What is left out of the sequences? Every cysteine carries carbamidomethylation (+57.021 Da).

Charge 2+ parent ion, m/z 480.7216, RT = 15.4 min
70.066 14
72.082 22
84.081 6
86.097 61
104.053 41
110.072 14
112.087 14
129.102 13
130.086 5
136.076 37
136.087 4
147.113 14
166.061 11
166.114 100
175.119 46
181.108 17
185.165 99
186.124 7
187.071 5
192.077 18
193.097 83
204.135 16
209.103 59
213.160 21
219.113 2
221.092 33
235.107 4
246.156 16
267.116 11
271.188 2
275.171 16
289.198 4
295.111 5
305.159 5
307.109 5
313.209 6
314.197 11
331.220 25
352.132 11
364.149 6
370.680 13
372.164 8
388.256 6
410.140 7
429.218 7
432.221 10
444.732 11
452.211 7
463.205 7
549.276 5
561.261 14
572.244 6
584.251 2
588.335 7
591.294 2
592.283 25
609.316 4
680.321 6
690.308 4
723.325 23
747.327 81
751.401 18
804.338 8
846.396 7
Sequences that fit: {"GYMYDRR": "99%"}
Modifications: none
Chemical formula: C41H61N13O12S
Monoisotopic mass: 959.4283 Da
Error: +0.3 ppm
Matched intensity: 34%
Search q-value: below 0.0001
Protein: Proteasome subunit alpha (prcA, Q0RLT6)
Protein positions: 87-93
Residues the ladder does not order: Y4-D5
Ions assigned:
* 104.05 = imm(M)
* 112.09 = imm(R-NH3)
* 136.08 = imm(Y)
* 175.12 = y1+
* 193.10 = a2+
* 221.09 = b2+
* 305.16 = y4++
* 313.21 = y2-H2O+
* 314.20 = y2-NH3+
* 331.22 = y2+
* 352.13 = b3+
* 370.68 = y5++
* 410.14 = internal-MYD
* 429.22 = y3-NH3+
* 452.21 = y6++
* 591.29 = y4-H2O+
* 592.28 = y4-NH3+
* 609.32 = y4+
* 723.33 = y5-NH3+
Further peaks fit a co-eluting peptide: LVGEEGEAR, charge 2, m/z 480.24; its peaks: b2+ 213.16, y2+ 246.16, y4+ 432.22, y5+ 561.26, y6+ 690.31, y7+ 747.33, y8+ 846.40

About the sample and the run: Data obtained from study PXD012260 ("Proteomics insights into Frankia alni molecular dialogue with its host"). The sample was obtained from Frankia alni ACN14a. The sample: strain: ACN14a. Protein cleavage by trypsin. MS/MS acquired on Q Exactive.